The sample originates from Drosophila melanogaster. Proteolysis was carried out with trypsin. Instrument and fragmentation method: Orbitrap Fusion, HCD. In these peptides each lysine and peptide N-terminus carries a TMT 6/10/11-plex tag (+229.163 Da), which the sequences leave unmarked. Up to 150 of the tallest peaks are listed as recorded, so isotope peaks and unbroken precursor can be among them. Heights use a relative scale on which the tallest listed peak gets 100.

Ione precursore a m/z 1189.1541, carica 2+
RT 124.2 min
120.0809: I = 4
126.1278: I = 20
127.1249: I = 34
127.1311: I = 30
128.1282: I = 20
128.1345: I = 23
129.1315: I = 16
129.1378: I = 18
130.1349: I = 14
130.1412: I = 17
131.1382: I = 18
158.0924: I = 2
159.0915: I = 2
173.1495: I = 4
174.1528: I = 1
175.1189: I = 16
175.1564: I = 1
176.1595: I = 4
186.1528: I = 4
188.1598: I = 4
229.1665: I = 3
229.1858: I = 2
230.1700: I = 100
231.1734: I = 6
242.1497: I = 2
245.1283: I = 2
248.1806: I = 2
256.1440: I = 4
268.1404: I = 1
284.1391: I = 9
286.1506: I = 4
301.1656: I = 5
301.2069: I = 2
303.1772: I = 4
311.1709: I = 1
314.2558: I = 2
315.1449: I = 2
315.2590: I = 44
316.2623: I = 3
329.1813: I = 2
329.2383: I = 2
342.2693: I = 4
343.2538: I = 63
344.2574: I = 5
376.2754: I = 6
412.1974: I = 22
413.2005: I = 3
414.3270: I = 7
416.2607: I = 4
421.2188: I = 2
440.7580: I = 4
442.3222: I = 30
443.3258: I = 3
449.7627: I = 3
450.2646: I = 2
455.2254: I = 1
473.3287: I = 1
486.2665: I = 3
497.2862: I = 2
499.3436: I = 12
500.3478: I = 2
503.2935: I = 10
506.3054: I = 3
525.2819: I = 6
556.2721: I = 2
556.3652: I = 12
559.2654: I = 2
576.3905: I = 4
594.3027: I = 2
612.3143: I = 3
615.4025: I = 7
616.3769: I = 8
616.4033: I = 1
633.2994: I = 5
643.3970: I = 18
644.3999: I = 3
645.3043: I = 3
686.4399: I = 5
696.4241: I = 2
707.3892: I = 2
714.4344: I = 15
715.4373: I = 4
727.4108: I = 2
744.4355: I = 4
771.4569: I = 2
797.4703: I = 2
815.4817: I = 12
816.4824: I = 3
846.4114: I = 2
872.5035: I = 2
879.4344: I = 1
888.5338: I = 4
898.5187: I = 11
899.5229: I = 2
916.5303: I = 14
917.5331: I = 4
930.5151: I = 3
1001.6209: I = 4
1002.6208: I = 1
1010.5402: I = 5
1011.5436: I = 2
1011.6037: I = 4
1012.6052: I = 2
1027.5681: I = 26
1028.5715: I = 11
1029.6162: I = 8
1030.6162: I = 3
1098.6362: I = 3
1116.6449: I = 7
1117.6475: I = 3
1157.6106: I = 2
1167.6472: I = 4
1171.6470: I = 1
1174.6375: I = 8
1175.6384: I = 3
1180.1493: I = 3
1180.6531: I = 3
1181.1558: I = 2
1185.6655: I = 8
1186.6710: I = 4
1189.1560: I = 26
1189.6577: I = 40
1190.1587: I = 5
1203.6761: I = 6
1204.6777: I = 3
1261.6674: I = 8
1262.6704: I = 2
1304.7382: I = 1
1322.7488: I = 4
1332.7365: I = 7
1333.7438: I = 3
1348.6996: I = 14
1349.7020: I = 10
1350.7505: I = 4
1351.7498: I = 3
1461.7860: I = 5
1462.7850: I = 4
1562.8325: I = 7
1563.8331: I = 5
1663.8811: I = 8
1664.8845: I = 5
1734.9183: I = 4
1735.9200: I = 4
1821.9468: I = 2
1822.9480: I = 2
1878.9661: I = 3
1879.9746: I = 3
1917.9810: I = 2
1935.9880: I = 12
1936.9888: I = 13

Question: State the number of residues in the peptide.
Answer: 20 amino acid residues.

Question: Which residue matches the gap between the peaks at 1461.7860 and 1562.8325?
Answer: For a gap of 101.0465, the match is threonine (T), with residue mass 101.0477.

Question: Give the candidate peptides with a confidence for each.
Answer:
1) IVGGSATTISSFPWQISLQR: 99%

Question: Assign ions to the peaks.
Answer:
120.0809: imm(F)
126.1278: reporter ion
127.1249: reporter ion
127.1311: reporter ion
128.1282: reporter ion
128.1345: reporter ion
129.1315: reporter ion
129.1378: reporter ion
130.1349: reporter ion
130.1412: reporter ion
131.1382: reporter ion
158.0924: y(1)-NH3
159.0915: imm(W)
175.1189: y(1)
230.1700: cleaved tag
231.1734: cleaved tag 13C
242.1497: int(QI)
245.1283: int(FP)
256.1440: int(PW-CO)
284.1391: int(PW)
286.1506: y(2)-NH3
303.1772: y(2)
311.1709: int(QIS-H2O)
315.1449: int(WQ)
315.2590: a(1)
316.2623: a(1) 13C
329.1813: int(QIS)
343.2538: b(1)
344.2574: b(1) 13C
412.1974: int(PWQ)
413.2005: int(PWQ) 13C
414.3270: a(2)
416.2607: y(3)
442.3222: b(2)
443.3258: b(2) 13C
486.2665: y(4)-NH3
499.3436: b(3)
500.3478: b(3) 13C
503.2935: y(4)
525.2819: int(PWQI)
556.3652: b(4)
559.2654: int(FPWQ)
612.3143: int(PWQIS)
615.4025: a(5)
616.3769: y(5)
616.4033: a(5) 13C
643.3970: b(5)
644.3999: b(5) 13C
686.4399: a(6)
696.4241: b(6)-H2O
714.4344: b(6)
715.4373: b(6) 13C
727.4108: y(6)-NH3
744.4355: y(6)
797.4703: b(7)-H2O
815.4817: b(7)
816.4824: b(7) 13C
888.5338: a(8)
898.5187: b(8)-H2O
899.5229: b(8)-H2O 13C
916.5303: b(8)
917.5331: b(8) 13C
930.5151: y(7)
1001.6209: a(9)
1002.6208: a(9) 13C
1010.5402: y(8)-NH3
1011.5436: y(8)-NH3 13C
1011.6037: b(9)-H2O
1012.6052: b(9)-H2O 13C
1027.5681: y(8)
1028.5715: y(8) 13C
1029.6162: b(9)
1030.6162: b(9) 13C
1098.6362: b(10)-H2O
1116.6449: b(10)
1117.6475: b(10) 13C
1157.6106: y(9)-NH3
1174.6375: y(9)
1175.6384: y(9) 13C
1180.1493: prec-H2O^2
1180.6531: prec-H2O^2 13C
1181.1558: prec-H2O^2 13C2
1185.6655: b(11)-H2O
1186.6710: b(11)-H2O 13C
1189.1560: prec^2
1189.6577: prec^2 13C
1190.1587: prec^2 13C2
1203.6761: b(11)
1204.6777: b(11) 13C
1261.6674: y(10)
1262.6704: y(10) 13C
1322.7488: a(12)
1332.7365: b(12)-H2O
1333.7438: b(12)-H2O 13C
1348.6996: y(11)
1349.7020: y(11) 13C
1350.7505: b(12)
1351.7498: b(12) 13C
1461.7860: y(12)
1462.7850: y(12) 13C
1562.8325: y(13)
1563.8331: y(13) 13C
1663.8811: y(14)
1664.8845: y(14) 13C
1734.9183: y(15)
1735.9200: y(15) 13C
1821.9468: y(16)
1822.9480: y(16) 13C
1878.9661: y(17)
1879.9746: y(17) 13C
1917.9810: y(18)-H2O
1935.9880: y(18)
1936.9888: y(18) 13C

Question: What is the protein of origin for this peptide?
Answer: Trypsin delta (deltaTry, C0HKA2), residues 31 to 50; the same sequence is also encoded elsewhere (other genes: 3).

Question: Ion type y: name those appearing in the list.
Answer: y1, y2, y3, y4, y5, y6, y7, y8, y9, y10, y11, y12, y13, y14, y15, y16, y17 and y18.

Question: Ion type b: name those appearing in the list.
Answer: b1, b2, b3, b4, b5, b6, b7, b8, b9, b10, b11 and b12.